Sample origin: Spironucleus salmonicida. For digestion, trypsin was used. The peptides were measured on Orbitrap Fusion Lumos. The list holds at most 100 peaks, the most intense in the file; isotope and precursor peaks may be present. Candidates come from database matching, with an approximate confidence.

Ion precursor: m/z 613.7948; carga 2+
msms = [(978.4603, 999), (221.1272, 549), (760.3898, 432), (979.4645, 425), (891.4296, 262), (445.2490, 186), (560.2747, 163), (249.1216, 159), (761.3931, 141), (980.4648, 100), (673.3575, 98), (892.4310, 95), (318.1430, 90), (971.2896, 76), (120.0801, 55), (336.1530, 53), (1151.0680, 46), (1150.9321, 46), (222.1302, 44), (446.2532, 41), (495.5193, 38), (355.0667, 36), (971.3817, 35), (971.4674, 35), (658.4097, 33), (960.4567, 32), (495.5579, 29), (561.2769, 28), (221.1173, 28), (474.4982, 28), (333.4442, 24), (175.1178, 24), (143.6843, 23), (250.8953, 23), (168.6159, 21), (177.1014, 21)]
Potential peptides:
1) TFSMSLDQAAR	99%
Modified residues: none
Formula: C51H83N15O18S
Calculated monoisotopic mass: 1225.5761 Da
Explained intensity: 88%
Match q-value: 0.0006
From protein: phenylalanine--tRNA ligase (SS50377_12278, V6LSD9)
Protein positions: 302-312
Organism: Spironucleus salmonicida
What each peak is:
m/z 120.0801: immonium F
m/z 175.1178: y1
m/z 221.1272: a2
m/z 222.1302: a2 M+1
m/z 249.1216: b2
m/z 318.1430: b3-H2O
m/z 336.1530: b3
m/z 445.2490: y4
m/z 446.2532: y4 M+1
m/z 560.2747: y5
m/z 561.2769: y5 M+1
m/z 673.3575: y6
m/z 760.3898: y7
m/z 761.3931: y7 M+1
m/z 891.4296: y8
m/z 892.4310: y8 M+1
m/z 960.4567: y9-H2O
m/z 978.4603: y9
m/z 979.4645: y9 M+1
m/z 980.4648: y9 M+2